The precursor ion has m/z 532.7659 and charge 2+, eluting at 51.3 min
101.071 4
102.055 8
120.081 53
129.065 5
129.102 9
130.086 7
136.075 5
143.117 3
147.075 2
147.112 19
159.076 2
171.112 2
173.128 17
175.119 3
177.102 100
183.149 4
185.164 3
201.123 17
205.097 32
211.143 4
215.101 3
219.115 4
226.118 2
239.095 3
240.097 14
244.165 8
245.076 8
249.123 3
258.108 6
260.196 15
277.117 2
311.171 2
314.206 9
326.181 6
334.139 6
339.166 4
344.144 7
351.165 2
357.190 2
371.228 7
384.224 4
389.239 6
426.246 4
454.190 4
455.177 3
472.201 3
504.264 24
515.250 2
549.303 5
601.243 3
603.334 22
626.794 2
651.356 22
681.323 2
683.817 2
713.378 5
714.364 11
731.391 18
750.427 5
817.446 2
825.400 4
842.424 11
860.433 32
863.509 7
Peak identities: 147.11 -> y1 +K, 260.20 -> y2 +I, 389.24 -> y3 +E, 504.26 -> y4 +D, 603.33 -> y5 +V, 731.39 -> y6 +Q, 860.43 -> y7 +E, 205.10 -> b2 +GF, 334.14 -> b3 +E, 129.10 -> y1-H2O, 130.09 -> y1-NH3, 371.23 -> y3-H2O, 713.38 -> y6-H2O, 714.36 -> y6-NH3, 357.19 -> y6-H2O++, 842.42 -> y7-H2O, 177.10 -> a2, 215.10 -> int. VD, 240.10 -> int. EQ-H2O, 245.08 -> int. DE, 249.12 -> int. FE-CO, 258.11 -> int. EQ, 277.12 -> int. FE, 344.14 -> int. VDE, 472.20 -> int. EQVD, 101.07 -> immonium Q, 102.06 -> immonium E, 120.08 -> immonium F
Interpretation: GFEQVDEIK (confidence 99%)
Modifications: none
Elemental formula: C47H73N11O17
Mass error: -1.3 ppm
Intensity explained: 71%
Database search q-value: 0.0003
Source protein: Peroxidase (AXG93_1615s1030, A0A176VUG6)
Location: 101-109
Organism: Marchantia polymorpha

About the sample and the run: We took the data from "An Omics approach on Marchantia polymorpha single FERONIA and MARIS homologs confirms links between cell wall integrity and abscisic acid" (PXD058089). The specimen is from Marchantia polymorpha. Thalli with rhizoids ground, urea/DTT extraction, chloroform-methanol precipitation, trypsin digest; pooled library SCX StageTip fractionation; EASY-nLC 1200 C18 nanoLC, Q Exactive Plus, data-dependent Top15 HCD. The sample: run type: fraction series; material: thallus with rhizoids; pooled conditions: Tak-1, Tak-2, Mpfer-1, Mpmri-1; extract: strong cation exchange fractionation; fraction: SCX fraction 5. Digestion was done with trypsin. Note that the data were acquired on Q Exactive Plus with HCD fragmentation.